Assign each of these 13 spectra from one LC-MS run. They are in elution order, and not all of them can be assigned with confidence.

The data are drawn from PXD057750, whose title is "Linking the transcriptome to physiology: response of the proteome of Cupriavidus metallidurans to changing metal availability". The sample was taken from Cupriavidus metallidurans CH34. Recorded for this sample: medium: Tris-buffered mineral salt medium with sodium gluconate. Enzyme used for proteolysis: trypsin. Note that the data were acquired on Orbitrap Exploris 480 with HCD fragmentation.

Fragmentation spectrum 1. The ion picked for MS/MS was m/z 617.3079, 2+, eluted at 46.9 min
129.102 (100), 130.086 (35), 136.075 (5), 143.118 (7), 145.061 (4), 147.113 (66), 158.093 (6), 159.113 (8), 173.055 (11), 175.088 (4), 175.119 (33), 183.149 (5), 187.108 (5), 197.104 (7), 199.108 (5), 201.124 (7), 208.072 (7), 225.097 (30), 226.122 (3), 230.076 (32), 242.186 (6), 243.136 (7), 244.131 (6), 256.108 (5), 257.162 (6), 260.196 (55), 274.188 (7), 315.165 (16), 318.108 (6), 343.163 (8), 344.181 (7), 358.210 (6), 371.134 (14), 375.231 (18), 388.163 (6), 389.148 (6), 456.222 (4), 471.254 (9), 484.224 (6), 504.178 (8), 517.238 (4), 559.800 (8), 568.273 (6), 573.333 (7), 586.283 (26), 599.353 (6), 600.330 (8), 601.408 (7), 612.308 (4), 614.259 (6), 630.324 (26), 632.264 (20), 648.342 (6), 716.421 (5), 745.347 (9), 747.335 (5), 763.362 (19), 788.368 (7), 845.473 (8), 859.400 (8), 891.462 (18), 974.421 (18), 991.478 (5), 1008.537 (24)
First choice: DGGIKDW(ox)ADLK - 90%
Precursor error: -2.0 ppm
Annotation:
129.102  y1-H2O
130.086  y1-NH3
145.061  a2
147.113  y1
173.055  b2
230.076  b3
242.186  y2-H2O
244.131  internal-KD
260.196  y2
315.165  a4
318.108  internal-DW(ox)
343.163  b4
375.231  y3
389.148  internal-DW(ox)A
471.254  b5
517.238  internal-KDW(ox)A
559.800  y10^2
568.273  b6-H2O
586.283  b6
630.324  y5-H2O
648.342  y5
745.347  y6-H2O
763.362  y6
788.368  b7
859.400  b8
891.462  y7
974.421  b9

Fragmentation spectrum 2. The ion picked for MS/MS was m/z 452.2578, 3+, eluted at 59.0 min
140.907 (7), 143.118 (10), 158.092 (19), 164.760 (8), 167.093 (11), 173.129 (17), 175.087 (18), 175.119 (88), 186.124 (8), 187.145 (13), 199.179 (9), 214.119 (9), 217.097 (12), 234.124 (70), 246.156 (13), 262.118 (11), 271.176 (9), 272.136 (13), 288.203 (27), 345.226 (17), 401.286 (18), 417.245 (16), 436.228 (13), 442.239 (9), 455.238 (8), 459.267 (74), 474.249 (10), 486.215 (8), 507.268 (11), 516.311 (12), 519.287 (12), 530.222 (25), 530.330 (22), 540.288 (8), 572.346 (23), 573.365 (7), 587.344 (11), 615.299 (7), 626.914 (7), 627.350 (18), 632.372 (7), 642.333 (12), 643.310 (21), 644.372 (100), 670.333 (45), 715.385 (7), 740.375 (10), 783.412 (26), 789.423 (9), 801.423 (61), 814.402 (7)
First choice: (cam)-LAHGAYLINVAR - 55%; alternatively LAH(cam)GAYLINVAR - 20%
The site of the modification is ambiguous.
Annotation, assuming the first:
143.118  a1
158.092  y1-NH3
175.119  y1
246.156  y2
345.226  y3
436.228  b4
442.239  y4-NH3
459.267  y4
507.268  b5
572.346  y5
642.333  a6
670.333  b6
783.412  b7

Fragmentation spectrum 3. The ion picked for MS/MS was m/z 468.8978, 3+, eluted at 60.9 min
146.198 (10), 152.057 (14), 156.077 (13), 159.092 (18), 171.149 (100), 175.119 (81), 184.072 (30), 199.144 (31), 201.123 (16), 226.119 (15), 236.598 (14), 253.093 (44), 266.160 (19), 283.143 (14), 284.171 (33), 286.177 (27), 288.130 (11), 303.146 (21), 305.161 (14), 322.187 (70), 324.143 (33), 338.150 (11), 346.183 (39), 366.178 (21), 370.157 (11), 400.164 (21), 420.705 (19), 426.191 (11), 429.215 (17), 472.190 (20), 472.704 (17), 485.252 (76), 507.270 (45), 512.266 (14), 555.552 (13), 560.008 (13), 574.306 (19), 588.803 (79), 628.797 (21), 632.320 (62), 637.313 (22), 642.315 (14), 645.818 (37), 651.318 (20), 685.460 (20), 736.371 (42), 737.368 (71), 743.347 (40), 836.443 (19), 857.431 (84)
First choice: NNYRPQFYFR - 99%
Precursor error: -1.3 ppm
Annotation:
175.119  y1
226.119  internal-PQ
305.161  y2-NH3
322.187  y2
420.705  y6-NH3^2
429.215  y6^2
485.252  y3
507.270  y7^2
588.803  y8^2
632.320  y4
637.313  y9-NH3^2
645.818  y9^2
743.347  y5-NH3
857.431  y6

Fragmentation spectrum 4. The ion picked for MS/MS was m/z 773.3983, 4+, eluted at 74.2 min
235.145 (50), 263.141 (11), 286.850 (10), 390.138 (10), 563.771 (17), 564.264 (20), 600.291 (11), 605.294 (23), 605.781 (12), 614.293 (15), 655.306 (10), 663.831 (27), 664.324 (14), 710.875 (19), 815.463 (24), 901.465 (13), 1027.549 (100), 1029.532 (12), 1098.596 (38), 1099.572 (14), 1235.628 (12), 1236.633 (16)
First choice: YVDGRPHSVDTVVLSTQHAPDISQAQIR isolated at M+1 - 85%
Annotation:
235.145  a2
263.141  b2
563.771  b10^2
605.294  b11-H2O^2
605.781  b11-NH3^2
614.293  b11^2
655.306  b12-NH3^2
663.831  b12^2
815.463  y7
1027.549  y9
1098.596  y10
1235.628  y11
1236.633  y11+i

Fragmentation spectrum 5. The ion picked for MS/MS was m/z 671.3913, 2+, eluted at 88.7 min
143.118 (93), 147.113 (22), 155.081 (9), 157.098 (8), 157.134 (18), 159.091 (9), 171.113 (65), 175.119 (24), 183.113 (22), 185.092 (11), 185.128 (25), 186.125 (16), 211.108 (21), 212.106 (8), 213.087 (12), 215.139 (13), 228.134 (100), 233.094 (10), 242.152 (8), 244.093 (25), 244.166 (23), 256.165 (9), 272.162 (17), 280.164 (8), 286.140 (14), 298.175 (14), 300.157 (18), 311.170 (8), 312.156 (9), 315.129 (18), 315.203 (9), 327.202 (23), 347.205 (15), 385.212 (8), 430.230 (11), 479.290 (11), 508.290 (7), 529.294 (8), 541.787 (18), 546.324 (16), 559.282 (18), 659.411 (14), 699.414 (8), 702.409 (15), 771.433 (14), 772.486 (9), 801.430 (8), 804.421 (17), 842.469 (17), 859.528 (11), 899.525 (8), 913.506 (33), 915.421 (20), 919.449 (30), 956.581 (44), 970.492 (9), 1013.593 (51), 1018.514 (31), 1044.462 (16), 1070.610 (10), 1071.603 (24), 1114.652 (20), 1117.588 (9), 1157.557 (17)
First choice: VAVDPSLIGGVSVK isolated at M+1 - 98%
Annotation:
143.118  a2
147.113  y1
171.113  b2
228.134  internal-IGG
280.164  internal-PSL-H2O
286.140  internal-AVD
298.175  internal-PSL
312.156  internal-VDP
315.203  y3-H2O
327.202  internal-IGGV
385.212  b4
529.294  y6-NH3
546.324  y6
659.411  y7
772.486  y8
859.528  y9
956.581  y10
1071.603  y11

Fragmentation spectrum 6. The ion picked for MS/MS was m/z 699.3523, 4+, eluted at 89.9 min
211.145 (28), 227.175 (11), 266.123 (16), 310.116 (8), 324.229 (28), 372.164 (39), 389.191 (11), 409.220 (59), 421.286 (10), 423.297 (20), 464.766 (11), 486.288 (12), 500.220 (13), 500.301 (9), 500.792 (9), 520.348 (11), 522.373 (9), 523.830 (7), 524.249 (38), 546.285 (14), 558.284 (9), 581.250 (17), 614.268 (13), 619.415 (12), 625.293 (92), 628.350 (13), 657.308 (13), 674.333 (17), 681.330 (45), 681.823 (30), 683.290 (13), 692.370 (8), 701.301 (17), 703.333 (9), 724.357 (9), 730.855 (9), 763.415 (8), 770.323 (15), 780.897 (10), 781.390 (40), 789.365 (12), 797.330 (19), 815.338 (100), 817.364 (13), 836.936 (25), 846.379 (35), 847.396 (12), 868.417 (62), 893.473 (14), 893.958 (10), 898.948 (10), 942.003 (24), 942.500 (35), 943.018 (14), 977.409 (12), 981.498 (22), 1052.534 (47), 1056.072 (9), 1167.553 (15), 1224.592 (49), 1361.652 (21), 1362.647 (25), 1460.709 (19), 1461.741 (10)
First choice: YAHQGGSNPPIIVVHGN(deam)ALSGVTDAYR - 99%
Precursor error: -1.2 ppm
Annotation:
211.145  internal-PI
227.175  internal-II
266.123  internal-HQ
310.116  internal-HGN(deam)
324.229  internal-PII
372.164  b3
409.220  y3
423.297  internal-PIIV
500.220  b4
520.348  internal-PPIIV
524.249  y4
558.284  y16^3
614.268  b6
619.415  internal-PPIIVV
625.293  y5
628.350  y18^3
681.330  y13^2
683.290  b7-H2O
701.301  b7
724.357  y6
730.855  y14^2
781.390  y7
797.330  b8-H2O
815.338  b8
836.936  y16^2
868.417  y8
893.473  y17^2
898.948  b18-NH3^2
942.003  y18^2
942.500  y18^2+i
981.498  y9
1052.534  y10
1167.553  y11
1224.592  y12
1361.652  y13
1362.647  y13+i
1460.709  y14

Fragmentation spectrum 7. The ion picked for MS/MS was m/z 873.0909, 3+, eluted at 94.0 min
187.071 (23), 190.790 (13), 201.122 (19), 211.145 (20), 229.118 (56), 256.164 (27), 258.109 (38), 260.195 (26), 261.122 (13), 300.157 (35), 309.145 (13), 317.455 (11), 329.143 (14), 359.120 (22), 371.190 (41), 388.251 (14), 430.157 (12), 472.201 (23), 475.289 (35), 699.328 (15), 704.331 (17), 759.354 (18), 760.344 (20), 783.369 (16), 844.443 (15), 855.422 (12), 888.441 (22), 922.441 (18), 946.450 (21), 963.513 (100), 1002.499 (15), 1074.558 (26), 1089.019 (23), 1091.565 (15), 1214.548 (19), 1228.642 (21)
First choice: AALDAGDLDANSFQHQPYLDSQIK - 90%
Precursor error: +2.0 ppm
Annotation:
187.071  internal-DA
201.122  internal-LD-CO
229.118  internal-LD
256.164  b3
260.195  y2
261.122  internal-PY
300.157  internal-ALD
359.120  internal-DAGD
371.190  b4
388.251  y3
475.289  y4
888.441  y15^2
963.513  y8
1002.499  y17^2
1074.558  y9-NH3
1091.565  y9
1228.642  y10

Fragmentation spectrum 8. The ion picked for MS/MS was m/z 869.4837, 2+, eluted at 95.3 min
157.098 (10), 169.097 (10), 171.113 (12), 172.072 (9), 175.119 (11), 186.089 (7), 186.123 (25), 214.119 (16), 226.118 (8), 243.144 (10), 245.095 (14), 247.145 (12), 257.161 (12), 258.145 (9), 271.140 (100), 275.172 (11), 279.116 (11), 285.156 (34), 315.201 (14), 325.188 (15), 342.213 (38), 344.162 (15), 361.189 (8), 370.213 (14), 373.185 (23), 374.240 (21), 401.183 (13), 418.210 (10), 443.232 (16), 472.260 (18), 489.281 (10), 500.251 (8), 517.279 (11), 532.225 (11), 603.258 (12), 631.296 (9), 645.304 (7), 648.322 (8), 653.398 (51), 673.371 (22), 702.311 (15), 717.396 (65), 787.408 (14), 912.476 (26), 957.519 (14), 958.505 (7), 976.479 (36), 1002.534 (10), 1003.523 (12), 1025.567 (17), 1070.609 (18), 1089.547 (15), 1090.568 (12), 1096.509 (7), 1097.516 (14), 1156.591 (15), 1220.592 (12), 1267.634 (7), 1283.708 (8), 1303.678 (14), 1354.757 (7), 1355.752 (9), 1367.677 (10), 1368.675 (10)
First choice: VANVANVIAVNPNFPAK - 90%
Precursor error: -2.6 ppm
Annotation:
171.113  b2
257.161  a3
285.156  b3
315.201  y3
673.371  y6
787.408  y7
957.519  y9
1070.609  y10
1283.708  y12
1354.757  y13
1355.752  y13+i

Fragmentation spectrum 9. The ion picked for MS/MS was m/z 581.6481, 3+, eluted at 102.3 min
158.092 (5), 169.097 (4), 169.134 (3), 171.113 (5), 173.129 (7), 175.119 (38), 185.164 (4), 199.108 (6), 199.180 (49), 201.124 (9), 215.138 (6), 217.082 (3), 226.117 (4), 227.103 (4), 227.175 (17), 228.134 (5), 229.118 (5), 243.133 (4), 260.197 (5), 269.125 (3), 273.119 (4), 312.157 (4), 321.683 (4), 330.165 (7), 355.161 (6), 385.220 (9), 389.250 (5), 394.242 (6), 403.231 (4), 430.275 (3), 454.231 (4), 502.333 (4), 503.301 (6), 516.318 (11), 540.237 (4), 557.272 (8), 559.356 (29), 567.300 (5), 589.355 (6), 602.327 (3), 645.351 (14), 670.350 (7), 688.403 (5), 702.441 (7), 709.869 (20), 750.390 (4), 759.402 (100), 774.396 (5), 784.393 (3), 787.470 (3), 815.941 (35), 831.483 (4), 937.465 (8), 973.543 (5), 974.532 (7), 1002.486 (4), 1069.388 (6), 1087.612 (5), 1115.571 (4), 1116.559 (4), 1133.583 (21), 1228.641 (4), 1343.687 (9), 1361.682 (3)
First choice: GK(cam)DAAGLNQELSELLK - 20%; alternatively (cam)-GKDAAGLNQELSELLK - 15%
The site of the modification is ambiguous.
Annotation, assuming the first:
226.117  b2-NH3
260.197  y2
502.333  y4
540.237  b6-NH3
557.272  b6
589.355  y5
670.350  b7
702.441  y6
784.393  b8
831.483  y7

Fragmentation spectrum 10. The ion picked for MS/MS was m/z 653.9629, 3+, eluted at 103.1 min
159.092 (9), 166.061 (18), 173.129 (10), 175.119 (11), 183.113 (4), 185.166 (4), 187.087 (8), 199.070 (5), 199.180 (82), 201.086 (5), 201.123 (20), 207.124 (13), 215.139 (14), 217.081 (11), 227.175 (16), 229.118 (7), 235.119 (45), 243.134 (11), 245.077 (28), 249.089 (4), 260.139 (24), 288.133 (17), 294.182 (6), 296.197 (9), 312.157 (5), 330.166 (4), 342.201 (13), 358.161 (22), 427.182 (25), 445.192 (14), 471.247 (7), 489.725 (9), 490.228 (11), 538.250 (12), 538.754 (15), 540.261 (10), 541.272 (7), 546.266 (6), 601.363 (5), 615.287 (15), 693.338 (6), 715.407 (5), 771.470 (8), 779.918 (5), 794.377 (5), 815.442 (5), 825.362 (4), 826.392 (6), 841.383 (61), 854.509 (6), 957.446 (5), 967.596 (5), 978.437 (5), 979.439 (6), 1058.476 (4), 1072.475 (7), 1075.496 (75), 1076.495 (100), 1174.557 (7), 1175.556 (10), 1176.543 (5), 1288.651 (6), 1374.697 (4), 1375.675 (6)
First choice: TWLESN(deam)GVDYTFHDFK - 85%
Precursor error: -0.9 ppm
Annotation:
159.092  immonium W
260.139  a2
288.133  b2
294.182  y2
546.266  y4
693.338  y5
794.377  y6
957.446  y7
1072.475  y8

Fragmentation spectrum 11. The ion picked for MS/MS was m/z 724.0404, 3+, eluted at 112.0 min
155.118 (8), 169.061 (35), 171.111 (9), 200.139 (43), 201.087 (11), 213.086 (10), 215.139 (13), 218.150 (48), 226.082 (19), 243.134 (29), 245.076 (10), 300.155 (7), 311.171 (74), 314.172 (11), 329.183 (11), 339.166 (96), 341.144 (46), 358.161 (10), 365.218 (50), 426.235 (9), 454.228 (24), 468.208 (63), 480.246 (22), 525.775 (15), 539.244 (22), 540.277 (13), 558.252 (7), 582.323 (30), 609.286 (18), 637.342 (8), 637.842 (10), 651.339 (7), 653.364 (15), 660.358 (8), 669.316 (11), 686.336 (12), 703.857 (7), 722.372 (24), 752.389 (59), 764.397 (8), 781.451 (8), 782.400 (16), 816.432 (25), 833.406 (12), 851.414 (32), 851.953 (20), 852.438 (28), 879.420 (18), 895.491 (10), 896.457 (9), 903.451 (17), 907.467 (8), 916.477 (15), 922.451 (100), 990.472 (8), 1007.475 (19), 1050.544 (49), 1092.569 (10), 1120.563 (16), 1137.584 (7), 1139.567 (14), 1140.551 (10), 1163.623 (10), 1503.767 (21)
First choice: AN(-nh3)GLEAKPDQIKAEIEDFAK - 75%
Annotation:
169.061  b2
171.111  internal-GL
200.139  y2-H2O
201.087  internal-EA
213.086  internal-PD
215.139  internal-LE-CO
218.150  y2
226.082  b3
243.134  internal-LE
245.076  internal-ED
300.155  internal-GLE
311.171  a4
314.172  internal-LEA
329.183  internal-EAK
339.166  b4
341.144  internal-PDQ
358.161  internal-IED
365.218  y3
426.235  internal-EAKP
454.228  internal-PDQI
468.208  b5
480.246  y4
525.775  y9^2
539.244  b6
582.323  y10^2
609.286  y5
637.342  y11-H2O^2
637.842  y11-NH3^2
651.339  b13-H2O^2
653.364  internal-PDQIKA
660.358  b13^2
703.857  y12^2
722.372  y6
752.389  y13^2
764.397  b8
816.432  y14^2
833.406  y7-H2O
851.414  y7
851.953  y15^2
879.420  b9
903.451  b17^2
907.467  y16-H2O^2
916.477  y16^2
922.451  y8
1007.475  b10
1050.544  y9
1092.569  a11
1120.563  b11
1163.623  y10
1503.767  y13

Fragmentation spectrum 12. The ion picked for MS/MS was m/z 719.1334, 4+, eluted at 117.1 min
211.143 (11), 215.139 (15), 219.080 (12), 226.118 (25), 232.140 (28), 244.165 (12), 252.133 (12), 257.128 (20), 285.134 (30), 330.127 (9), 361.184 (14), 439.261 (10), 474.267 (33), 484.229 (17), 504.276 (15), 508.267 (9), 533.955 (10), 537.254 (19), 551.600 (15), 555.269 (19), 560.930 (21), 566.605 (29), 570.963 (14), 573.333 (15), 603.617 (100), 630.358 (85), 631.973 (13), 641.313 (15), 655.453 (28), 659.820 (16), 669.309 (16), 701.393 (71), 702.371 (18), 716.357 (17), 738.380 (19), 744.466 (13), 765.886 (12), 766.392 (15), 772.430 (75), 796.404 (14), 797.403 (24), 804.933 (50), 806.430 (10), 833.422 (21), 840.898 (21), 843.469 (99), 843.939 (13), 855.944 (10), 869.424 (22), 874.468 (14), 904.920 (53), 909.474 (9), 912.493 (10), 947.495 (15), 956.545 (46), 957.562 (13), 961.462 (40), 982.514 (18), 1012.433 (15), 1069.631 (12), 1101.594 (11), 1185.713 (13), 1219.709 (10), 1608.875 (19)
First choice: HFAQANKPIAAVC(cam)HGAQ(deam)LLAAAGVLEGR isolated at M+2 - 80%; alternatively HFAQANKPIAAVC(cam)HGAQLLAAAGVLEGR isolated at M+3 - 10%
Either deamidation, or the instrument picked a heavier isotope.
Annotation, assuming the first:
211.143  internal-PI
232.140  y2
285.134  b2
361.184  y3
474.267  y4
484.229  b4
504.276  b9^2
537.254  b5-H2O
555.269  b5
573.333  y5
630.358  y6
641.313  a6
669.309  b6
701.393  y7
772.430  y8
797.403  b7
843.469  y9
956.545  y10
1069.631  y11

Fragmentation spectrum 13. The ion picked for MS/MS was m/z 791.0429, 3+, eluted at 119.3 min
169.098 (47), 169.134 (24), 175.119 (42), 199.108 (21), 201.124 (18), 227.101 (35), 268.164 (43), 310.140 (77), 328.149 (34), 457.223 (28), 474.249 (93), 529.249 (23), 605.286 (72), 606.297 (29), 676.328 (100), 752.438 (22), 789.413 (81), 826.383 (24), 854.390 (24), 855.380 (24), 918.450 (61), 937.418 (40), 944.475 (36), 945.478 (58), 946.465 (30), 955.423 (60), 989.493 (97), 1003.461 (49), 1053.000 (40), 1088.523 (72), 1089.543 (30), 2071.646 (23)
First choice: SVHTGEGWTPETVAEIAMPAMR isolated at M+1 - 90%
Annotation:
169.098  b2-H2O
175.119  y1
199.108  internal-TP
201.124  internal-TV
227.101  internal-PE
310.140  internal-TPE-H2O
328.149  internal-TPE
457.223  y4-NH3
474.249  y4
605.286  y5
676.328  y6
789.413  y7
918.450  y8
937.418  b9-H2O
955.423  b9
989.493  y9